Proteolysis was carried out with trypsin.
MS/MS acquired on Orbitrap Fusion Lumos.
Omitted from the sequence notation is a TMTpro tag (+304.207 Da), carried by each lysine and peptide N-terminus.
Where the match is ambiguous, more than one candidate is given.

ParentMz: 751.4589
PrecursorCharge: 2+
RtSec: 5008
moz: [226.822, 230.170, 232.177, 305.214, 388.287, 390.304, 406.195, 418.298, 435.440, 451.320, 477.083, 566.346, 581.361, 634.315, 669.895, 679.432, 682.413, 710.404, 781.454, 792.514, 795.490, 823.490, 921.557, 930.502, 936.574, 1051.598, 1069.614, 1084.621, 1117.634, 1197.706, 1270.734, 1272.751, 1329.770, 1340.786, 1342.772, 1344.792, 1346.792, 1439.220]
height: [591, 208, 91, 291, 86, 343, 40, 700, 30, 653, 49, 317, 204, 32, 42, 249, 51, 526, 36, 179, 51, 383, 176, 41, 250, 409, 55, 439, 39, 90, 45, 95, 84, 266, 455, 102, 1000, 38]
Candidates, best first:
1. IYELLDK	firm, 99%
Theoretical neutral mass: 1500.9049 Da; Error: -1.1 ppm; Bond coverage: 6 of 6; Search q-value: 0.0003; Neutral mass: 1500.903 Da
Fragment annotation:
- 305.214: cleaved tag
- 390.304: a1
- 406.195: int. YEL
- 418.298: b1
- 451.320: y1
- 566.346: y2
- 581.361: b2
- 679.432: y3
- 682.413: a3
- 710.404: b3
- 792.514: y4
- 795.490: a4
- 823.490: b4
- 921.557: y5
- 936.574: b5
- 1051.598: b6
- 1084.621: y6